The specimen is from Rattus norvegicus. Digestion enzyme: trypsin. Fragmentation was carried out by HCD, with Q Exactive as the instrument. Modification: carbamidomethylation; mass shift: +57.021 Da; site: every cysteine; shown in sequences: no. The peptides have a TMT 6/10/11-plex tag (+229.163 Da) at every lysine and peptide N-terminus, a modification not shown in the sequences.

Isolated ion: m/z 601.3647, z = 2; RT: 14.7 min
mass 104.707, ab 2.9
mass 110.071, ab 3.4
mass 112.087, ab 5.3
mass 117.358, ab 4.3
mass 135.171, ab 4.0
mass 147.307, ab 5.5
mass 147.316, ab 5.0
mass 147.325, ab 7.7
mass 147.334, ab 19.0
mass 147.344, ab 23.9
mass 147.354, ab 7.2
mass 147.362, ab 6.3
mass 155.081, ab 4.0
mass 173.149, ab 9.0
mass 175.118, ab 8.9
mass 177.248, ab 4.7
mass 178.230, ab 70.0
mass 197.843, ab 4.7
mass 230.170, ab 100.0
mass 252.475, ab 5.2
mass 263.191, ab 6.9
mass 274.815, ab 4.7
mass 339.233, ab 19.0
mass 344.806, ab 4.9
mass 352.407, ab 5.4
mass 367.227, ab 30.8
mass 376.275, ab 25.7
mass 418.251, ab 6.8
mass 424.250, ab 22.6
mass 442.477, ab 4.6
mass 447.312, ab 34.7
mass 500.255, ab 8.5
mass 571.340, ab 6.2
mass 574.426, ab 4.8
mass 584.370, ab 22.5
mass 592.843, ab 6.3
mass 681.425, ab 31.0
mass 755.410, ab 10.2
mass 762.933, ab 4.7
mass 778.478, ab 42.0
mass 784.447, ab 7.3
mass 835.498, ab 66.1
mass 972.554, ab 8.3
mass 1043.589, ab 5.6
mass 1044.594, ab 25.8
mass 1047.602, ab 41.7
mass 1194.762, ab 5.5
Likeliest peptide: HGPPHAK
ID confidence: high
Bonds covered: 6 of 6
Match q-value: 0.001
Protein match: Zinc finger protein 646 (Zfp646, A0ABK0M1T0)
Species: Rattus norvegicus
Measured neutral mass: 1200.715 Da
Residues whose order the peaks leave open: none
Ions assigned:
376.275 y(1)
447.312 y(2)
584.370 y(3)
681.425 y(4)
778.478 y(5)
835.498 y(6)
418.251 y(6)^2
367.227 b(1)
424.250 b(2)
755.410 b(5)
339.233 a(1)
592.843 p-NH3^2
155.081 internal-GP
110.071 imm(H)
230.170 whole tag